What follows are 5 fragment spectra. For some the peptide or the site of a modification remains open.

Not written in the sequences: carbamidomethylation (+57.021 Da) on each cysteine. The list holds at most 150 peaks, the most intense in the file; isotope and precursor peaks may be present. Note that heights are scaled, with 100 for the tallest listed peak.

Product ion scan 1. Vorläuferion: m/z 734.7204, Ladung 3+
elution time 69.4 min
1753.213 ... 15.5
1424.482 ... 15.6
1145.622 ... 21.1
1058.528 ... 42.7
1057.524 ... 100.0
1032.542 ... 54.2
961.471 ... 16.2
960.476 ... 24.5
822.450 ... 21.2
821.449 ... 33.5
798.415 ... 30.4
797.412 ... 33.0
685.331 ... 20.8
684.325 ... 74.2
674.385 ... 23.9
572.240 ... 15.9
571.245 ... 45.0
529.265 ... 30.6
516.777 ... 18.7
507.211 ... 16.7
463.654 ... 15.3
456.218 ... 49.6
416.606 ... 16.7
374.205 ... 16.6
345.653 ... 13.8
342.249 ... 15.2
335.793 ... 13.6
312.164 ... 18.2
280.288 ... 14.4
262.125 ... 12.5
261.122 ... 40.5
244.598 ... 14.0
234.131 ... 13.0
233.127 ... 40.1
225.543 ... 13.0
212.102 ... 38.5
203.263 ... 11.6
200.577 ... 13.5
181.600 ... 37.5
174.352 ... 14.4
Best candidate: FKLGLDFPNLPYLIDGSHK[Formyl] (confidence 90%)
Ions assigned:
y2 +HK[Formyl] 312.164
y4 +GS 456.218
y5 +D 571.245
y6 +I 684.325
y7 +L 797.412
y8 +Y 960.476
y9 +P 1057.524
y9++ 529.265
b6 674.385
b7 +F 821.449
b9 +PN 1032.542
b9++ 516.777
b10 +L 1145.622
PN internal 212.102
PY-CO internal 233.127
PY internal 261.122
LPY internal 374.205
PY-CO internal M+1 234.131
PY internal M+1 262.125
y6 M+1 685.331
y7 M+1 798.415
b7 M+1 822.450
y8 M+1 961.471
y9 M+1 1058.528

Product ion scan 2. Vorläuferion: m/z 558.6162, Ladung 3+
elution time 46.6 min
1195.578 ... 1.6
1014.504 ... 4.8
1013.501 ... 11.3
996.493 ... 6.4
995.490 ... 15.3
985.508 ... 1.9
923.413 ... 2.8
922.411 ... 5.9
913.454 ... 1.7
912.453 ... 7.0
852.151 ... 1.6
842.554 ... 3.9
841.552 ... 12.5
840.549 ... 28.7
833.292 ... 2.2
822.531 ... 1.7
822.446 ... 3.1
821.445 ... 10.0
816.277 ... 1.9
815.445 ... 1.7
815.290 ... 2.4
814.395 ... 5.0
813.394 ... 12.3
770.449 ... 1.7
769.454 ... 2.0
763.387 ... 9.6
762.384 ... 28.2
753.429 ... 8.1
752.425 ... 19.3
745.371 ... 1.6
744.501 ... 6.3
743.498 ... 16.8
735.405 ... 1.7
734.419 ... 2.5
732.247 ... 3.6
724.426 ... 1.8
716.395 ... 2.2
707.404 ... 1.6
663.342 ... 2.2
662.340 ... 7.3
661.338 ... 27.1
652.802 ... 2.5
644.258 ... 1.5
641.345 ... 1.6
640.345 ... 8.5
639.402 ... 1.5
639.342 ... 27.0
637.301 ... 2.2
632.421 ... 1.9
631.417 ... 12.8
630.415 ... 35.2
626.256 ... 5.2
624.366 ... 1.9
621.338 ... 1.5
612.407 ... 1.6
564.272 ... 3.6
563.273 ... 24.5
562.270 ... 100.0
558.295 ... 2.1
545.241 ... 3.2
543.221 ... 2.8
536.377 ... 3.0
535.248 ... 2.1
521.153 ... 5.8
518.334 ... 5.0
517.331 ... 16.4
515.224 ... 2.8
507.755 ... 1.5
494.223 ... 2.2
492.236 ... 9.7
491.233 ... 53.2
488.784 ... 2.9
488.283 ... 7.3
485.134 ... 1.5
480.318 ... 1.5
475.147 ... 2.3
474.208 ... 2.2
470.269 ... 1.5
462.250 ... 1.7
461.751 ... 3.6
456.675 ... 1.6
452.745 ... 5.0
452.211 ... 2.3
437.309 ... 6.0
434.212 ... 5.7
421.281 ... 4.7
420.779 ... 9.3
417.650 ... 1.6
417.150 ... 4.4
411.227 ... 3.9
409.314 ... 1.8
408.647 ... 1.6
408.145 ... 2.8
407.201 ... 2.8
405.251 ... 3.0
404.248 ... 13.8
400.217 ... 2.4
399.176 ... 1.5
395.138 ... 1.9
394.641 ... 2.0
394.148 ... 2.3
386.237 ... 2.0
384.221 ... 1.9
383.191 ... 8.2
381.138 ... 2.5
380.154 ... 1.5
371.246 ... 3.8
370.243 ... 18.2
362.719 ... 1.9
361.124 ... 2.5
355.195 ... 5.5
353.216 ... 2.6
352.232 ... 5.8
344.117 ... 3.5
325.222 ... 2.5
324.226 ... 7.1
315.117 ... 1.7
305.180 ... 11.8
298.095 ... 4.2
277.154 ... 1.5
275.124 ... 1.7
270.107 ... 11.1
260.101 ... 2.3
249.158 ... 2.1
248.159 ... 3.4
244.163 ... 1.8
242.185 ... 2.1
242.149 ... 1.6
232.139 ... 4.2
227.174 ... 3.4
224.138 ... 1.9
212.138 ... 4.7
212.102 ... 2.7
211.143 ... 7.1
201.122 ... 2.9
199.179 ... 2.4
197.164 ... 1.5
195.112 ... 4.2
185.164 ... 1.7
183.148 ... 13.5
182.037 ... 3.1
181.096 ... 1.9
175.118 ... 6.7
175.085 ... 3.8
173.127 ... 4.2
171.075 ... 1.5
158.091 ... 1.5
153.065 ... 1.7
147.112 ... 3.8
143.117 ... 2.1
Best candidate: KLQPGDLCTVAGW[Oxidation]GR (confidence 90%)
Ions assigned:
y1 +R 175.118
y2 +G 232.139
y3 +W[Oxidation] 434.212
y4 +G 491.233
y5 +A 562.270
y6 +V 661.338
y7 +T 762.384
y8 +C 922.411
y12++ 652.802
b2 +KL 242.185
b3 +Q 370.243
b6 +PGD 639.342
b7 +L 752.425
b8 +C 912.453
b9 +T 1013.501
y1-NH3 158.091
y4-NH3 474.208
y5-NH3 545.241
b3-H2O 352.232
b3-NH3 353.216
b6-H2O 621.338
b7-H2O 734.419
b7-NH3 735.405
b9-H2O 995.490
a7 724.426
a9 985.508
TV-CO internal 173.127
TV internal 201.122
LQ internal 242.149
GW[Oxidation] internal 260.101
PGD internal 270.107
PGDL internal 383.191
PGDLC internal 543.221
b3 M+1 371.246
y4 M+1 492.236
y5 M+1 563.273
y5 M+2 564.272
b6 M+1 640.345
b6 M+2 641.345
y6 M+1 662.340
y6 M+2 663.342
b7 M+1 753.429
y7 M+1 763.387
b8 M+1 913.454
y8 M+1 923.413
b9-H2O M+1 996.493
b9 M+1 1014.504

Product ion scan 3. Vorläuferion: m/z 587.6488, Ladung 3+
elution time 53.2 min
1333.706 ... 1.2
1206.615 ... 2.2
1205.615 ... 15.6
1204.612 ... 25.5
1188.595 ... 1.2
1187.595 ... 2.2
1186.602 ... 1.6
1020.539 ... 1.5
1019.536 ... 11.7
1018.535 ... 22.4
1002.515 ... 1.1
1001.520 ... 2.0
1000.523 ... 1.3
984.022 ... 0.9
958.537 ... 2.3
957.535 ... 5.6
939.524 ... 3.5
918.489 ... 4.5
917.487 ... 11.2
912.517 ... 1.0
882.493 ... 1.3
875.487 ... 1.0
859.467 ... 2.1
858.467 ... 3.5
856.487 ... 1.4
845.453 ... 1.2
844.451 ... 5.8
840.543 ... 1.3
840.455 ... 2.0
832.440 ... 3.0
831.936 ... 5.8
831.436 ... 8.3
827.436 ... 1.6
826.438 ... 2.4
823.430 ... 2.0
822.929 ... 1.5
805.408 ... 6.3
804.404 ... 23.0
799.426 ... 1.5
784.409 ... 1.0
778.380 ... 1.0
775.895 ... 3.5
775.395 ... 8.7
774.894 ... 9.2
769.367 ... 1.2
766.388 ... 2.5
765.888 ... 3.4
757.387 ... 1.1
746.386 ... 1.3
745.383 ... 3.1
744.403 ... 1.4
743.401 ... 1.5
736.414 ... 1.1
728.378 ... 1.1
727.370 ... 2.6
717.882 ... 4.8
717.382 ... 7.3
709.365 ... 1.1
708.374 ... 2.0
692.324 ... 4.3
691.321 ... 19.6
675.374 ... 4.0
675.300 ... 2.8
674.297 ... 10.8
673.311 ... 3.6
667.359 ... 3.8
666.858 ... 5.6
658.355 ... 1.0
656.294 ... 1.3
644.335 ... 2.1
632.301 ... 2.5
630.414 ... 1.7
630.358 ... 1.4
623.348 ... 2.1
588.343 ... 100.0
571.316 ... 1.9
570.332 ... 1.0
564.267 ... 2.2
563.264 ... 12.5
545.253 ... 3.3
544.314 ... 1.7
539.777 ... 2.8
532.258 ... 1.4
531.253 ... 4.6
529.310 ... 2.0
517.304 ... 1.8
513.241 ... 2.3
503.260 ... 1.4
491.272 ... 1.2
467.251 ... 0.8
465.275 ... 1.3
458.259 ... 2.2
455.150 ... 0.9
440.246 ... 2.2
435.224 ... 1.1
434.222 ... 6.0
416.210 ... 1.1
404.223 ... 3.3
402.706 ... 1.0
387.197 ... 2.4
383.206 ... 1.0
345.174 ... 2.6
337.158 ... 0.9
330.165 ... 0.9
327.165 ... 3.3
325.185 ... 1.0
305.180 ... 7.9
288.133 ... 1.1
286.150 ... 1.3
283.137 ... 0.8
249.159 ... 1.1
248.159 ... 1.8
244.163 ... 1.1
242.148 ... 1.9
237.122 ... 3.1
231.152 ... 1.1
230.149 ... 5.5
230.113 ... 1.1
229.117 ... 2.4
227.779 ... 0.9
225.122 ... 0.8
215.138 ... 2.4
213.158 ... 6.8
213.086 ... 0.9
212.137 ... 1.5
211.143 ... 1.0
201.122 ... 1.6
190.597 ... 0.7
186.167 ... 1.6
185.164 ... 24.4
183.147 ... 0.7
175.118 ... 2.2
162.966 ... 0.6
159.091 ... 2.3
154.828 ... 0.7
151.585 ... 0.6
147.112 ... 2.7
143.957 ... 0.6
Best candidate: VLDTKWTLLQEQ[Deamidated]GTK (confidence 99%)
Ions assigned:
y1 +K 147.112
y2 +T 248.159
y3 +G 305.180
y4 +Q[Deamidated] 434.222
y5 +E 563.264
y6 +Q 691.321
y7 +L 804.404
y7++ 402.706
y8 +L 917.487
y9 +T 1018.535
y10 +W 1204.612
y11++ +K 666.858
y12++ +T 717.382
y13++ +D 774.894
y14++ +L 831.436
b2 +VL 213.158
b6 743.401
b7 +T 844.451
b8 +L 957.535
b13++ 757.387
y2-H2O 230.149
y4-H2O 416.210
y5-H2O 545.253
y6-H2O 673.311
y6-NH3 674.297
y6-H2O++ 337.158
y9-H2O 1000.523
y10-H2O 1186.602
y10-NH3 1187.595
y12-H2O++ 708.374
y13-H2O++ 765.888
y14-NH3++ 822.929
b7-H2O 826.438
b8-H2O 939.524
a2 185.164
LD-CO internal 201.122
TL internal 215.138
LD internal 229.117
LQ internal 242.148
WT internal 288.133
DTK-H2O internal 327.165
LDT internal 330.165
DTK internal 345.174
LDTK internal 458.259
KWTL internal 529.310
DTKW internal 531.253
Imm-W 159.091
a2 M+1 186.167
y2-H2O M+1 231.152
y4 M+1 435.224
DTKW internal M+1 532.258
y5 M+1 564.267
y11++ M+1 667.359
y6-NH3 M+1 675.300
y6 M+1 692.324
y12++ M+1 717.882
b6 M+1 744.403
y13-H2O++ M+1 766.388
y13++ M+1 775.395
y13++ M+2 775.895
y7 M+1 805.408
y14-NH3++ M+1 823.430
b7-H2O M+1 827.436
y14++ M+1 831.936
y14++ M+2 832.440
b7 M+1 845.453
y8 M+1 918.489
b8 M+1 958.537
y9 M+1 1019.536
y9 M+2 1020.539
y10-NH3 M+1 1188.595
y10 M+1 1205.615
y10 M+2 1206.615

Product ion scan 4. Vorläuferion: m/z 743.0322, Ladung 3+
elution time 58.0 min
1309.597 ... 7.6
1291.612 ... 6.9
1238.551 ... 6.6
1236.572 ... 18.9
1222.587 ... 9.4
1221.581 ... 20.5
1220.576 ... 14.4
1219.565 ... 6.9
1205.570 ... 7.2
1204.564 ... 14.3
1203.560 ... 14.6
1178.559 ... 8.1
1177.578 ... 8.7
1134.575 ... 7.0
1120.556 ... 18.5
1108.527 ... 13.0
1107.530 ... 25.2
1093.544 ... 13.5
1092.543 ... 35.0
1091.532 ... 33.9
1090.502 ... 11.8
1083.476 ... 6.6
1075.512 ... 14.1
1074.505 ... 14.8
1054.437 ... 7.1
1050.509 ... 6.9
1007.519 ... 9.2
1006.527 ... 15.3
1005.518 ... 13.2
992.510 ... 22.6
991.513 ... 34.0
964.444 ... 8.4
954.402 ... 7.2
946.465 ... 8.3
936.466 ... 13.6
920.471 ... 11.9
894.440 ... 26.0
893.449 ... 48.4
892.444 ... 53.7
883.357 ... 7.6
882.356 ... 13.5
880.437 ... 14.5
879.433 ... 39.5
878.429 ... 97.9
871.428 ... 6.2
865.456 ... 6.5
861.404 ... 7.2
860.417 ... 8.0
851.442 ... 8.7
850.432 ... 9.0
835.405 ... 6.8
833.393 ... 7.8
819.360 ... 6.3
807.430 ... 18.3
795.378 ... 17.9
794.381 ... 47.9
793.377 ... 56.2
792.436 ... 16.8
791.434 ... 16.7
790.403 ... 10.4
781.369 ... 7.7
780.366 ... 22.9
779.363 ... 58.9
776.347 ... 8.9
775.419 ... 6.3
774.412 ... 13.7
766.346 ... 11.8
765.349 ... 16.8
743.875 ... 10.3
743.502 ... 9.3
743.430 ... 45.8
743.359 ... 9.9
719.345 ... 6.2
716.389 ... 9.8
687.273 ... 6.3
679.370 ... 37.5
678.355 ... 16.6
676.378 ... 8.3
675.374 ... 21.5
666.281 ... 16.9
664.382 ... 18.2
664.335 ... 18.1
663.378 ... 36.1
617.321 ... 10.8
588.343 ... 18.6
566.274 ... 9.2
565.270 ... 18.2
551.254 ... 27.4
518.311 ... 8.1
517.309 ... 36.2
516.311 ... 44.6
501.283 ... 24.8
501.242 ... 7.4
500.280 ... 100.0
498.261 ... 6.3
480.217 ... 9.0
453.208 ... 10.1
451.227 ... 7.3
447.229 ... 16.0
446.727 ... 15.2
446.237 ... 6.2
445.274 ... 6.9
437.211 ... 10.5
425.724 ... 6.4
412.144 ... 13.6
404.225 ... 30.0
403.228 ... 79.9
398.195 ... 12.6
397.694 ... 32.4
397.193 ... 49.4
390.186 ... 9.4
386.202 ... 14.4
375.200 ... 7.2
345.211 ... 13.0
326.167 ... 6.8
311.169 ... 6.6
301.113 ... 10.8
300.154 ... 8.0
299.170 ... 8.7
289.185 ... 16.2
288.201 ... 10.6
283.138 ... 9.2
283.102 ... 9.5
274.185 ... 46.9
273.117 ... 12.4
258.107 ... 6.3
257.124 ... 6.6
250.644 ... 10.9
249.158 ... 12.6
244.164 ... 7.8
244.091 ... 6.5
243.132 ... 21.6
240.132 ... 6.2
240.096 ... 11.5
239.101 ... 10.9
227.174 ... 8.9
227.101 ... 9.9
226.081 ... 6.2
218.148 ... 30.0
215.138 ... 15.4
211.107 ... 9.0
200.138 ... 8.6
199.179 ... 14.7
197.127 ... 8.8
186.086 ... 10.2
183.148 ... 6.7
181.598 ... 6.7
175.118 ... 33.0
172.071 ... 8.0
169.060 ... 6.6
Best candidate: LGEHNIDVLEGGE[Methyl]QFIDAEK (confidence 80%)
Ions assigned:
y7 850.432
y9 +GE[Methyl] 1050.509
y10 +G 1107.530
y11 +E 1236.572
b3 +LGE 300.154
b4 +H 437.211
b5 +N 551.254
b6 +I 664.335
b7 +D 779.363
b7++ 390.186
b8 +V 878.429
b9 +L 991.513
b10 +E 1120.556
b11 +G 1177.578
y7-NH3 833.393
y10-NH3 1090.502
b8-H2O 860.417
b8-NH3 861.404
EGG-H2O internal 226.081
GGE[Methyl]-H2O internal 240.096
EGG internal 244.091
GGE[Methyl] internal 258.107
HNID internal 480.217
b7 M+1 780.366
b7 M+2 781.369
y7 M+1 851.442
b8 M+1 879.433
b8 M+2 880.437
b9 M+1 992.510
y10 M+1 1108.527

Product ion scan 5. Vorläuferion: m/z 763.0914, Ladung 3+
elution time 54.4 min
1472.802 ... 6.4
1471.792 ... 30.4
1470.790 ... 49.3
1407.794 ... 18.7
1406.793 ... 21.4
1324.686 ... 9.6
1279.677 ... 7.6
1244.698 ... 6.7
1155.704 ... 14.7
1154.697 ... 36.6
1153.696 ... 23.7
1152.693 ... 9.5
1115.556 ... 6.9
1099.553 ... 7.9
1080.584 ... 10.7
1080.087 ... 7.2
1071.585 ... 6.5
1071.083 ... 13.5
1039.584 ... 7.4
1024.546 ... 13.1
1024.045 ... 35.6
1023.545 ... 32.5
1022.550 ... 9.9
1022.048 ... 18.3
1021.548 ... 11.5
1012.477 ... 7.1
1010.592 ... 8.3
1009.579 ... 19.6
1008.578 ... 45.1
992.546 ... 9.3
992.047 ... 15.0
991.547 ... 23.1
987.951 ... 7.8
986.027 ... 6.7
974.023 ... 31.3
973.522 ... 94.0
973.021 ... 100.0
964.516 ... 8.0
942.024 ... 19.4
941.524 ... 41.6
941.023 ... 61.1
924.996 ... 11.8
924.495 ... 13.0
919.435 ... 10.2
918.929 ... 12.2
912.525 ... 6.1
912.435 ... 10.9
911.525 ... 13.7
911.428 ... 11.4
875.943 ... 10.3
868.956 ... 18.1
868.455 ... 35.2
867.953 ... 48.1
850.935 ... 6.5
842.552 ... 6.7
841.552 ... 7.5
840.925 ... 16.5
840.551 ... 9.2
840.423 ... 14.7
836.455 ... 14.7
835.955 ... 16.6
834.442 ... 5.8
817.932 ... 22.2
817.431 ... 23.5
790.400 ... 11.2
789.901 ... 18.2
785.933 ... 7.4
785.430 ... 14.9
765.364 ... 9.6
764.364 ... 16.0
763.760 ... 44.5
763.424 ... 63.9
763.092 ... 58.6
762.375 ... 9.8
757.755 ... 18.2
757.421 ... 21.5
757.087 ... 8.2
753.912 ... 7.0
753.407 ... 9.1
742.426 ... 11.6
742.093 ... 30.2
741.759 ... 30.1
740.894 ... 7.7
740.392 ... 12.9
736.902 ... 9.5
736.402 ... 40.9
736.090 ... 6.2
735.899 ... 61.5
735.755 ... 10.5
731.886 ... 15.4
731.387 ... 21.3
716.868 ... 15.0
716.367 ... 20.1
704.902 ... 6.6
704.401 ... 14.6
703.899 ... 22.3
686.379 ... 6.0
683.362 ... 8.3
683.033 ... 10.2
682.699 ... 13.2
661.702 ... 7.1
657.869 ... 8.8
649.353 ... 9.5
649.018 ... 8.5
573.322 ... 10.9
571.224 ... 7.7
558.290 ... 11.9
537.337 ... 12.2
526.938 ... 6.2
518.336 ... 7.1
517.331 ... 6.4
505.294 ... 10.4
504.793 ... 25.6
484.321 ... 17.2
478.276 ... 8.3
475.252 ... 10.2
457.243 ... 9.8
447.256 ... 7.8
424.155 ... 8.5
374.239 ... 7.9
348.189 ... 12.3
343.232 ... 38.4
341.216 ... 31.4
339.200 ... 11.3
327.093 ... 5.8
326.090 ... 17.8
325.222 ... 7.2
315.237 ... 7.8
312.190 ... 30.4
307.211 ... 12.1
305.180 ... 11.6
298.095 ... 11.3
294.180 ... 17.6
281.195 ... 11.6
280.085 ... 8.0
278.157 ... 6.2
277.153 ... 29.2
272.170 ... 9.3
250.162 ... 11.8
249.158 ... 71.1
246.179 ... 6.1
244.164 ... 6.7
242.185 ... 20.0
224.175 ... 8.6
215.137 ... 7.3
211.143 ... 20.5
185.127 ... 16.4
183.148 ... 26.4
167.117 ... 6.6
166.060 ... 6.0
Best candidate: no confident match

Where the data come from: Sample source (organism): Mus musculus. For digestion, trypsin was used. The mass spectrometer used was Orbitrap Fusion Lumos, with HCD as the fragmentation method.